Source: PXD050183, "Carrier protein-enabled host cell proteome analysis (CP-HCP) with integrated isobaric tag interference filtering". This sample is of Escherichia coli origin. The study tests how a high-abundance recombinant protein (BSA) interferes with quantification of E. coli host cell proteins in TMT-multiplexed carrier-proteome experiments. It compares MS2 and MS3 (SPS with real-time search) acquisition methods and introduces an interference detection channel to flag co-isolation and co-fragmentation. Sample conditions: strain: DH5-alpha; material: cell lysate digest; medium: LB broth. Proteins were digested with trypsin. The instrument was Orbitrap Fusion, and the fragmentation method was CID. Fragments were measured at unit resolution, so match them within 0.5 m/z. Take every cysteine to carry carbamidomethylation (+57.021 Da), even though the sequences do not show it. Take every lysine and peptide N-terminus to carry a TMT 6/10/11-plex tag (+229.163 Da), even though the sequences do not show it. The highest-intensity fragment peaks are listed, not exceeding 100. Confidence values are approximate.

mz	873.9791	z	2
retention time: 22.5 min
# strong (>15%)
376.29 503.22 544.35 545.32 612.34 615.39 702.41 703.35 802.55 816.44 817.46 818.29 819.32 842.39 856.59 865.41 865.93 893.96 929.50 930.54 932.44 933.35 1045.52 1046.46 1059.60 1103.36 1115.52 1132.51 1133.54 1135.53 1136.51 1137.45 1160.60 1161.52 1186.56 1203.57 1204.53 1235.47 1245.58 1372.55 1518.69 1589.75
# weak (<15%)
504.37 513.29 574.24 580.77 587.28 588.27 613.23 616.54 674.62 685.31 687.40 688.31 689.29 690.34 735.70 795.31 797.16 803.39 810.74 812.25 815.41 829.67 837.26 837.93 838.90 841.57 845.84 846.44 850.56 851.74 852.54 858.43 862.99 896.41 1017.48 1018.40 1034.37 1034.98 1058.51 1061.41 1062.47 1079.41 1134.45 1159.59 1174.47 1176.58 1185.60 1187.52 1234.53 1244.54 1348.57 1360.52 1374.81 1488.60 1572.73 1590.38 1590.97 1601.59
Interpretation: GSEWENLSAPAK (very high)
Modifications: only the fixed ones
Mass error: +4.7 ppm
Protein match: Protein-export membrane protein SecG (secG, P0AGA1)
Protein positions: 81-92
Measured neutral mass: 1745.944 Da
Residues the ladder does not order: G1-S2, P10-A11
Explained peaks: 376.29 = y1, 503.22 = b3, 544.35 = y3, 615.39 = y4, 685.31 = y5-NH3, 687.40 = y10^2+, 689.29 = b4, 702.41 = y5, 703.35 = y5 isotope, 815.41 = y6, 818.29 = b5, 819.32 = b5 isotope, 865.41 = parent-H2O^2+, 865.93 = parent-NH3^2+, 929.50 = y7, 932.44 = b6, 933.35 = b6 isotope, 1017.48 = a7, 1045.52 = b7, 1058.51 = y8, 1115.52 = b8-NH3, 1132.51 = b8, 1185.60 = b9-H2O, 1186.56 = b9-NH3, 1187.52 = b9-NH3 isotope, 1203.57 = b9, 1244.54 = y9